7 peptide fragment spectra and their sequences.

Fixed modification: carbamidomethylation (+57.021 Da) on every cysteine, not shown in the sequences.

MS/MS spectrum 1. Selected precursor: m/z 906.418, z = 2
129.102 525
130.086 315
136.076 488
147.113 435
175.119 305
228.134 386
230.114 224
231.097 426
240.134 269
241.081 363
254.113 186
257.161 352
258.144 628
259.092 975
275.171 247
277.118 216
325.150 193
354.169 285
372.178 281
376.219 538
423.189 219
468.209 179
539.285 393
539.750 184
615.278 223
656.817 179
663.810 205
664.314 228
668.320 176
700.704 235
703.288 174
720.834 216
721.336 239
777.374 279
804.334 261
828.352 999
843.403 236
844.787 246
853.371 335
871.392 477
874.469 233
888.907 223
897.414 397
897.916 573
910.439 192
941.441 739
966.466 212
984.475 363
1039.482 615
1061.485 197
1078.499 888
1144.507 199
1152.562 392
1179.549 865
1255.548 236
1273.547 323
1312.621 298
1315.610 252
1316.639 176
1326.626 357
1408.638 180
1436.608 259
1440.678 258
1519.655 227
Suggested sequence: EELNFTHICEYTQK 99%
Mods: only the fixed ones
Chemical formula: C79H118N20O27S
Source protein: U3 small nucleolar RNA-associated protein 25 homolog (UTP25, Q68CQ4)
Neutral mass: 1810.821 Da
Residues whose order the peaks leave open: none
Fragment ions:
129.102 525 y1-H2O
130.086 315 y1-NH3
136.076 488 imm. Y
147.113 435 y1
175.119 305 none
228.134 386 LN internal
230.114 224 TQ internal
231.097 426 a2
240.134 269 none
241.081 363 b2-H2O
254.113 186 none
257.161 352 y2-H2O
258.144 628 y2-NH3
259.092 975 b2
275.171 247 y2
277.118 216 none
325.150 193 none
354.169 285 b3-H2O
372.178 281 b3
376.219 538 y3
423.189 219 none
468.209 179 b4-H2O
539.285 393 y4
539.750 184 y8^2
615.278 223 b5-H2O
656.817 179 none
663.810 205 y10^2
664.314 228 y10^2 iso1
668.320 176 y5
700.704 235 none
703.288 174 none
720.834 216 y11^2
721.336 239 y11^2 iso1
777.374 279 y12^2
804.334 261 none
828.352 999 y6
843.403 236 a7
844.787 246 none
853.371 335 b7-H2O
871.392 477 b7
874.469 233 none
888.907 223 none
897.414 397 parent-H2O^2
897.916 573 parent-NH3^2
910.439 192 none
941.441 739 y7
966.466 212 b8-H2O
984.475 363 b8
1039.482 615 none
1061.485 197 y8-NH3
1078.499 888 y8
1144.507 199 b9
1152.562 392 none
1179.549 865 y9
1255.548 236 b10-H2O
1273.547 323 b10
1312.621 298 none
1315.610 252 none
1316.639 176 none
1326.626 357 y10
1408.638 180 none
1436.608 259 b11
1440.678 258 y11
1519.655 227 b12-H2O

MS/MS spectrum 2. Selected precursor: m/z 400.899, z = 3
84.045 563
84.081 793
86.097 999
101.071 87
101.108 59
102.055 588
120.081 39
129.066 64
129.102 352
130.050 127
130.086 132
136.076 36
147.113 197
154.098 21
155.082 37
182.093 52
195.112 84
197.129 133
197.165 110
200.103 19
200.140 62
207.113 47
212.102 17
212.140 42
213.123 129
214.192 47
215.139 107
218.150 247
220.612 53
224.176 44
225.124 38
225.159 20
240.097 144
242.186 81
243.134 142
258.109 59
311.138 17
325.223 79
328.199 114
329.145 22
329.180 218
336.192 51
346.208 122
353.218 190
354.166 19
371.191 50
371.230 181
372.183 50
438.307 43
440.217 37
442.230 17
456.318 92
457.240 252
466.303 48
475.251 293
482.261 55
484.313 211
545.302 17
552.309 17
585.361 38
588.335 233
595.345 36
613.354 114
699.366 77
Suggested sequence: KLELELEQAK 99%
Mods: none
Chemical formula: C53H93N13O18
Source protein: Pre-mRNA cleavage complex 2 protein Pcf11 (PCF11, O94913)
Neutral mass: 1199.675 Da
Residues whose order the peaks leave open: K1-L2
Fragment ions:
84.045 563 imm. E-H2O
84.081 793 imm. K-NH3
86.097 999 imm. L/I
101.071 87 imm. Q
101.108 59 a1
102.055 588 imm. E
120.081 39 none
129.066 64 none
129.102 352 y1-H2O
130.050 127 none
130.086 132 y1-NH3
136.076 36 none
147.113 197 y1
154.098 21 none
155.082 37 none
182.093 52 none
195.112 84 none
197.129 133 none
197.165 110 none
200.103 19 QA internal
200.140 62 y2-H2O
207.113 47 none
212.102 17 none
212.140 42 none
213.123 129 none
214.192 47 a2
215.139 107 LE-CO internal
218.150 247 y2
220.612 53 none
224.176 44 b2-H2O
225.124 38 LE-H2O internal
225.159 20 b2-NH3
240.097 144 EQ-H2O internal
242.186 81 b2
243.134 142 LE internal
258.109 59 EQ internal
311.138 17 none
325.223 79 none
328.199 114 y3-H2O
329.145 22 EQA internal
329.180 218 y3-NH3
336.192 51 none
346.208 122 y3
353.218 190 b3-H2O
354.166 19 none
371.191 50 LEQ internal
371.230 181 b3
372.183 50 none
438.307 43 none
440.217 37 none
442.230 17 LEQA internal
456.318 92 a4
457.240 252 y4-H2O
466.303 48 b4-H2O
475.251 293 y4
482.261 55 none
484.313 211 b4
545.302 17 none
552.309 17 none
585.361 38 a5
588.335 233 y5
595.345 36 b5-H2O
613.354 114 b5
699.366 77 y6-H2O

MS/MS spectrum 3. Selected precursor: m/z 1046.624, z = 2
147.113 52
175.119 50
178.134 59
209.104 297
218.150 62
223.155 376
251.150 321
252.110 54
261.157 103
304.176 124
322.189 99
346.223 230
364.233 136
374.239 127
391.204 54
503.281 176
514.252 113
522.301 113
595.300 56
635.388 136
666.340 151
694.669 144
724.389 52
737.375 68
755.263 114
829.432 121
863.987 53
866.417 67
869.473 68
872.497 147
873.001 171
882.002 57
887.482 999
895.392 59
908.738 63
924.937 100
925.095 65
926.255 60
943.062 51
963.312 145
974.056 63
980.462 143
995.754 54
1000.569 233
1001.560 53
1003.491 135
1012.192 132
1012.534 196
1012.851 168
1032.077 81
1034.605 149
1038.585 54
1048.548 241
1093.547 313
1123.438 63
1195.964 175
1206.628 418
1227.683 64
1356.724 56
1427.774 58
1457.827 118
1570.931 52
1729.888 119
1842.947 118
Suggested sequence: HALSLIATARPPAFITTIAK 90%
Mods: none
Chemical formula: C97H162N26O25
Source protein: WD repeat-containing protein 7 (WDR7, Q9Y4E6)
Neutral mass: 2091.233 Da
Residues whose order the peaks leave open: H1-A2, S4-L5, A7-R10, P11-I18
Fragment ions:
147.113 52 y1
175.119 50 none
178.134 59 none
209.104 297 b2
218.150 62 y2
223.155 376 none
251.150 321 none
252.110 54 none
261.157 103 none
304.176 124 b3-H2O
322.189 99 b3
346.223 230 none
364.233 136 none
374.239 127 none
391.204 54 b4-H2O
503.281 176 none
514.252 113 none
522.301 113 b5
595.300 56 none
635.388 136 b6
666.340 151 none
694.669 144 none
724.389 52 none
737.375 68 none
755.263 114 none
829.432 121 none
863.987 53 none
866.417 67 none
869.473 68 none
872.497 147 b17-H2O^2
873.001 171 b17-NH3^2
882.002 57 none
887.482 999 none
895.392 59 none
908.738 63 none
924.937 100 none
925.095 65 none
926.255 60 none
943.062 51 none
963.312 145 none
974.056 63 none
980.462 143 none
995.754 54 none
1000.569 233 none
1001.560 53 none
1003.491 135 none
1012.192 132 none
1012.534 196 none
1012.851 168 none
1032.077 81 none
1034.605 149 b10
1038.585 54 none
1048.548 241 none
1093.547 313 none
1123.438 63 none
1195.964 175 none
1206.628 418 none
1227.683 64 none
1356.724 56 none
1427.774 58 none
1457.827 118 y14
1570.931 52 y15
1729.888 119 none
1842.947 118 none

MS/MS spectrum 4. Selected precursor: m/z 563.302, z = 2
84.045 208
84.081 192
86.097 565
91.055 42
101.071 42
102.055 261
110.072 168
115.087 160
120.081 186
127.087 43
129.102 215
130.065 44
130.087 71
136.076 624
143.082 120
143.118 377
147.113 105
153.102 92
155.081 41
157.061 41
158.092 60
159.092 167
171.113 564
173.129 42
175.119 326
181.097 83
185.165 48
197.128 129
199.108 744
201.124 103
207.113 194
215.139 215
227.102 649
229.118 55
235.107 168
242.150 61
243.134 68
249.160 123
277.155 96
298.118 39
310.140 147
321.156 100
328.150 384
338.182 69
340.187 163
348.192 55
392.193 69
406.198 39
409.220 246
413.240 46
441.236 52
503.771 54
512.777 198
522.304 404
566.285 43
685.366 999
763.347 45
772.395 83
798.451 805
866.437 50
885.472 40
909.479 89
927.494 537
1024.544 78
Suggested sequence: TPEIYLAYR 99%
Mods: none
Chemical formula: C53H80N12O15
Neutral mass: 1124.589 Da
Residues whose order the peaks leave open: none
Fragment ions:
84.045 208 imm. E-H2O
84.081 192 none
86.097 565 imm. L/I
91.055 42 none
101.071 42 none
102.055 261 imm. E
110.072 168 none
115.087 160 none
120.081 186 none
127.087 43 none
129.102 215 none
130.065 44 none
130.087 71 none
136.076 624 imm. Y
143.082 120 none
143.118 377 none
147.113 105 none
153.102 92 none
155.081 41 none
157.061 41 none
158.092 60 y1-NH3
159.092 167 none
171.113 564 a2
173.129 42 none
175.119 326 y1
181.097 83 b2-H2O
185.165 48 none
197.128 129 none
199.108 744 b2
201.124 103 none
207.113 194 AY-CO internal
215.139 215 EI-CO internal
227.102 649 PE internal
229.118 55 none
235.107 168 AY internal
242.150 61 none
243.134 68 EI internal
249.160 123 IY-CO internal
277.155 96 IY internal
298.118 39 none
310.140 147 b3-H2O
321.156 100 y2-NH3
328.150 384 b3
338.182 69 y2
340.187 163 PEI internal
348.192 55 YLA internal
392.193 69 y3-NH3
406.198 39 EIY internal
409.220 246 y3
413.240 46 a4
441.236 52 b4
503.771 54 y8-H2O^2
512.777 198 y8^2
522.304 404 y4
566.285 43 none
685.366 999 y5
763.347 45 none
772.395 83 none
798.451 805 y6
866.437 50 none
885.472 40 none
909.479 89 y7-H2O
927.494 537 y7
1024.544 78 y8

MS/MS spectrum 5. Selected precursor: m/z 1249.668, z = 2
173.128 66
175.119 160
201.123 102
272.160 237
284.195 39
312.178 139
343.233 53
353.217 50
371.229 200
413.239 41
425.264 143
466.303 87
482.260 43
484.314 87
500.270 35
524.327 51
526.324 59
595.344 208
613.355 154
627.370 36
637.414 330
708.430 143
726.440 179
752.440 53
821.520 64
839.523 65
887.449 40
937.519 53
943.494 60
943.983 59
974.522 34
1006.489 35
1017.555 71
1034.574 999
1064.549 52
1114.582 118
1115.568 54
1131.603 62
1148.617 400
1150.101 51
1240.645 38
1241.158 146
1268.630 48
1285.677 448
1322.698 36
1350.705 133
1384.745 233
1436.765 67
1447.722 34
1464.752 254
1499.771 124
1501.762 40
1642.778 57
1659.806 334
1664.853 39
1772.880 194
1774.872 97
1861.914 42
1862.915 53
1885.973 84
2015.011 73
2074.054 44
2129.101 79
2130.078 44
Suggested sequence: SIAVLELICDVHNPGQDLVIHR 99%
Mods: only the fixed ones
Chemical formula: C109H180N32O33S
Source protein: General transcription factor 3C polypeptide 4 (GTF3C4, Q9UKN8)
Neutral mass: 2497.321 Da
Residues whose order the peaks leave open: S1-I2, G15-Q16
Fragment ions:
173.128 66 a2
175.119 160 y1
201.123 102 b2
272.160 237 b3
284.195 39 IAV internal
312.178 139 y2
343.233 53 a4
353.217 50 b4-H2O
371.229 200 b4
413.239 41 AVLE internal
425.264 143 y3
466.303 87 b5-H2O
482.260 43 none
484.314 87 b5
500.270 35 none
524.327 51 y4
526.324 59 none
595.344 208 b6-H2O
613.355 154 b6
627.370 36 none
637.414 330 y5
708.430 143 b7-H2O
726.440 179 b7
752.440 53 y6
821.520 64 b8-H2O
839.523 65 b8
887.449 40 none
937.519 53 y8
943.494 60 y16^2
943.983 59 none
974.522 34 none
1006.489 35 none
1017.555 71 y9-NH3
1034.574 999 y9
1064.549 52 y18^2
1114.582 118 b10
1115.568 54 none
1131.603 62 none
1148.617 400 y10
1150.101 51 none
1240.645 38 none
1241.158 146 parent-NH3^2
1268.630 48 none
1285.677 448 y11
1322.698 36 none
1350.705 133 b12
1384.745 233 y12
1436.765 67 a13
1447.722 34 b13-NH3
1464.752 254 b13
1499.771 124 y13
1501.762 40 none
1642.778 57 y14-NH3
1659.806 334 y14
1664.853 39 none
1772.880 194 y15
1774.872 97 none
1861.914 42 b17
1862.915 53 b17 iso1
1885.973 84 y16
2015.011 73 y17
2074.054 44 b19
2129.101 79 none
2130.078 44 none

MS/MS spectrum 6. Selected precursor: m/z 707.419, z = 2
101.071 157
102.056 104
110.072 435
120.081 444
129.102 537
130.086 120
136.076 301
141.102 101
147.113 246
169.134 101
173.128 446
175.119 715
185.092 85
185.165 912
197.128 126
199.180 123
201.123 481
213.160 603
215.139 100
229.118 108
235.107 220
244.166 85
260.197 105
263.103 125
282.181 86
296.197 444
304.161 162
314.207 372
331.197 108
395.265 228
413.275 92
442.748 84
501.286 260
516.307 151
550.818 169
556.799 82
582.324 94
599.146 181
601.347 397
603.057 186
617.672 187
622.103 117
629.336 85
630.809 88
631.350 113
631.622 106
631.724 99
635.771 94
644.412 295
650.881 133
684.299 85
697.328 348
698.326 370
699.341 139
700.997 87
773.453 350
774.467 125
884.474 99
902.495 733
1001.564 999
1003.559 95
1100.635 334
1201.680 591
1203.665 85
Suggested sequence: LVTVVEEKELVR 99%
Mods: none
Chemical formula: C63H112N16O20
Source protein: Helicase SRCAP (SRCAP, Q6ZRS2)
Neutral mass: 1412.823 Da
Residues whose order the peaks leave open: K8-V11
Fragment ions:
101.071 157 none
102.056 104 imm. E
110.072 435 none
120.081 444 none
129.102 537 none
130.086 120 none
136.076 301 none
141.102 101 none
147.113 246 none
169.134 101 none
173.128 446 VT-CO internal
175.119 715 y1
185.092 85 none
185.165 912 a2
197.128 126 none
199.180 123 none
201.123 481 VT internal
213.160 603 b2
215.139 100 none
229.118 108 VE internal
235.107 220 none
244.166 85 none
260.197 105 none
263.103 125 none
282.181 86 none
296.197 444 b3-H2O
304.161 162 none
314.207 372 b3
331.197 108 none
395.265 228 b4-H2O
413.275 92 b4
442.748 84 y7-H2O^2
501.286 260 y8^2
516.307 151 none
550.818 169 y9^2
556.799 82 none
582.324 94 none
599.146 181 none
601.347 397 y10^2
603.057 186 none
617.672 187 none
622.103 117 none
629.336 85 none
630.809 88 none
631.350 113 none
631.622 106 none
631.724 99 none
635.771 94 none
644.412 295 y5
650.881 133 y11^2
684.299 85 none
697.328 348 none
698.326 370 none
699.341 139 none
700.997 87 none
773.453 350 y6
774.467 125 none
884.474 99 y7-H2O
902.495 733 y7
1001.564 999 y8
1003.559 95 none
1100.635 334 y9
1201.680 591 y10
1203.665 85 none

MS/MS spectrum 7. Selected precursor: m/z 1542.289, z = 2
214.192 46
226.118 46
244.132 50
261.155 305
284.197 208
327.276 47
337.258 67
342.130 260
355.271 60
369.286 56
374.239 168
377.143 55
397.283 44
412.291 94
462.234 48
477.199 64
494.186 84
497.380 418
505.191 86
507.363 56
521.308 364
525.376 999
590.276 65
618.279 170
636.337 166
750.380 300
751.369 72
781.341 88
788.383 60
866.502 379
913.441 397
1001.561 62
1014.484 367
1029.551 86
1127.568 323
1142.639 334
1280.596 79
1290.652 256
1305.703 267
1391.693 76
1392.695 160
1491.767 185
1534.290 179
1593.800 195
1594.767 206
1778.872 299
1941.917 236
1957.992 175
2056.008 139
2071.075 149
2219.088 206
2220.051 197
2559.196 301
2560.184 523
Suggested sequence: KLLGLPEDYLYGQTTTYLTYNDFINK 99%
Mods: none
Chemical formula: C144H215N31O44
Source protein: DNA topoisomerase 2-alpha (TOP2A, P11388)
Neutral mass: 3082.563 Da
Residues whose order the peaks leave open: K1-L3, P6-D8, G12-Q13, N25-K26
Fragment ions:
214.192 46 a2
226.118 46 none
244.132 50 y2-NH3
261.155 305 y2
284.197 208 LLG internal
327.276 47 a3
337.258 67 b3-H2O
342.130 260 PED internal
355.271 60 b3
369.286 56 none
374.239 168 y3
377.143 55 NDF internal
397.283 44 LLGL internal
412.291 94 b4
462.234 48 LYGQ internal
477.199 64 none
494.186 84 TYND internal
497.380 418 a5
505.191 86 PEDY internal
507.363 56 b5-H2O
521.308 364 y4
525.376 999 b5
590.276 65 none
618.279 170 PEDYL internal
636.337 166 y5
750.380 300 y6
751.369 72 none
781.341 88 PEDYLY internal
788.383 60 y13-H2O^2
866.502 379 b8
913.441 397 y7
1001.561 62 a9
1014.484 367 y8
1029.551 86 b9
1127.568 323 y9
1142.639 334 b10
1280.596 79 none
1290.652 256 y10
1305.703 267 b11
1391.693 76 y11
1392.695 160 none
1491.767 185 none
1534.290 179 none
1593.800 195 y13
1594.767 206 none
1778.872 299 y15
1941.917 236 y16
1957.992 175 none
2056.008 139 none
2071.075 149 none
2219.088 206 none
2220.051 197 none
2559.196 301 y21
2560.184 523 y21 iso1

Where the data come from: The biological source of the sample is Homo sapiens. Sample conditions: strain: HEK293T; material: cells; treatment: paclitaxel (mitotic arrest); time: mitosis; medium: DMEM with 10% fetal bovine serum; extract: anti-FLAG immunoprecipitation, in-gel digest. The enzyme used for digestion was trypsin. Instrument: Q Exactive HF (fragmentation by HCD).